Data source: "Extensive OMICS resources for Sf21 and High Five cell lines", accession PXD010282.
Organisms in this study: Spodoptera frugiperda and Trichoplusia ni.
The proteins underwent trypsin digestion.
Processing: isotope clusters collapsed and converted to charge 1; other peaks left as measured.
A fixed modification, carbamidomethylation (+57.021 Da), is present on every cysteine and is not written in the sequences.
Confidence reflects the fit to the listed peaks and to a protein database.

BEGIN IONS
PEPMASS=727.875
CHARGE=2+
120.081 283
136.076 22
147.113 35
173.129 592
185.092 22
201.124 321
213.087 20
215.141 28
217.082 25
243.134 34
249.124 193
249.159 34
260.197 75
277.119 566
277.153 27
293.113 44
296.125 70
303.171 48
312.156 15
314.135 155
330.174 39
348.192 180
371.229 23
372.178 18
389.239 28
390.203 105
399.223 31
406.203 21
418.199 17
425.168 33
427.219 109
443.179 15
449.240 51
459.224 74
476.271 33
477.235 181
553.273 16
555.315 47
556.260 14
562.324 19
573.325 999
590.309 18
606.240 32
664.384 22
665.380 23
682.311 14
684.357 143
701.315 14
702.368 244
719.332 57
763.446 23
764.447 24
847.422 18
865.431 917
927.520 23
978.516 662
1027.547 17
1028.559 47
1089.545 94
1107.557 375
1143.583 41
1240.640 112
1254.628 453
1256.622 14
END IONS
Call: SIFEIYEPSELK, probability 99%
Modifications: none; Molecular formula: C68H103N13O22; Share of listed intensity explained: 90%; Precursor neutral mass: 1453.735 Da
Peak assignments:
  120.081 F immonium
  136.076 Y immonium
  147.113 y1
  173.129 a2
  185.092 int PS
  201.124 b2
  215.141 int EI-CO
  217.082 int SE
  243.134 int EI
  249.124 int FE-CO
  249.159 int IY-CO
  260.197 y2
  277.119 int FE
  277.153 int IY
  293.113 int YE
  296.125 int EPS-H2O
  314.135 int EPS
  348.192 b3
  371.229 y3-H2O
  389.239 y3
  390.203 int IFE
  427.219 int PSEL
  443.179 int EPSE
  449.240 a4
  459.224 b4-H2O
  476.271 y4
  477.235 b4
  555.315 y5-H2O
  573.325 y5
  684.357 y11^2
  702.368 y6
  847.422 y7-H2O
  865.431 y7
  978.516 y8
  1089.545 y9-H2O
  1107.557 y9
  1254.628 y10